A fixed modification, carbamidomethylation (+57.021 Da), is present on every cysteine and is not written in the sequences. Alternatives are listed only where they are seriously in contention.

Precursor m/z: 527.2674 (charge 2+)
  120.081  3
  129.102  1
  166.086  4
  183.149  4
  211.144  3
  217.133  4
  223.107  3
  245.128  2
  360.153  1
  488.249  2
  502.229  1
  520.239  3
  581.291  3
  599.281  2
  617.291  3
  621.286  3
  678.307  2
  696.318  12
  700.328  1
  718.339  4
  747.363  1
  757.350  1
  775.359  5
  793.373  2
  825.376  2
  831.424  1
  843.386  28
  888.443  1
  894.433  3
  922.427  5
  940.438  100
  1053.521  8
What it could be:
- LPFDKETGF, 0.99
Molecular formula: C50H72N10O15 | Calculated mass: 1052.5179 Da | Matched intensity: 91% | Bond coverage: 6 of 8 | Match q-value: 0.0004 | Order not fixed by the main ion series: K5-T7
Ion assignments: 166.09 (y1 +F); 223.11 (y2 +G); 581.29 (y5 +KET); 696.32 (y6 +D); 843.39 (y7 +F); 940.44 (y8 +P); 211.14 (b2 +LP); 831.42 (b7); 888.44 (b8 +G); 678.31 (y6-H2O); 825.38 (y7-H2O); 922.43 (y8-H2O); 183.15 (a2); 1053.52 (precursor); 217.13 (PF-CO internal); 245.13 (PF internal); 360.15 (PFD internal); 488.25 (PFDK internal); 520.24 (FDKE internal); 617.29 (PFDKE internal); 718.34 (PFDKET internal); 120.08 (F immonium)

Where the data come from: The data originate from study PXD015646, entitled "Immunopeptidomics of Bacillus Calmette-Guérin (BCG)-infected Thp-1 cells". Protease: none. Acquired on Orbitrap Fusion Lumos.